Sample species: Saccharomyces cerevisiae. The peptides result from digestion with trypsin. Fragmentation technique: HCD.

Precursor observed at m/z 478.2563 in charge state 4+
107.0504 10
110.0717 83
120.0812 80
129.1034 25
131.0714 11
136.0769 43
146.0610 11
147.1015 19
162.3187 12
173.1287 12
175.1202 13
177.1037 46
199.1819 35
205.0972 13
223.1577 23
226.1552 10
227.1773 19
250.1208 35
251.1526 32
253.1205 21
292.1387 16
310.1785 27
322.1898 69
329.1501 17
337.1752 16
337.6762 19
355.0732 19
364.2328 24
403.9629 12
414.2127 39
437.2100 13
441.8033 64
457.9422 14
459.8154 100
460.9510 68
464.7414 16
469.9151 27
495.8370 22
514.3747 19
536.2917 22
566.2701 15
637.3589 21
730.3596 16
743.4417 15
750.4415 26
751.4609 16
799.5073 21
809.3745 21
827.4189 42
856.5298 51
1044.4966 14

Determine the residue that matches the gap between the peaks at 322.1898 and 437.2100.
A difference of 115.0202 is observed; it matches aspartate (D), residue mass 115.0269.

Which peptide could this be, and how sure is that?
NYLLHLIDTPGHVDFR
How sure: confident

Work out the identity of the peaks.
y1 175.1202, y2 322.1898, y3 437.2100, y4 536.2917, y5^2 337.1752, y6 730.3596, y7 827.4189, y7^2 414.2127, y8^2 464.7414, a2 250.1208, LLH internal 364.2328, immonium H 110.0717, immonium F 120.0812, immonium Y 136.0769

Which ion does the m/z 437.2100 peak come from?
m/z 437.2100: y3, the last 3 residues (DFR), charge 1+.

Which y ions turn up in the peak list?
y1, y2, y3, y4, y5, y6, y7 and y8.

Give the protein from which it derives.
Translation factor GUF1, mitochondrial (GUF1, P46943), residues 113 to 128.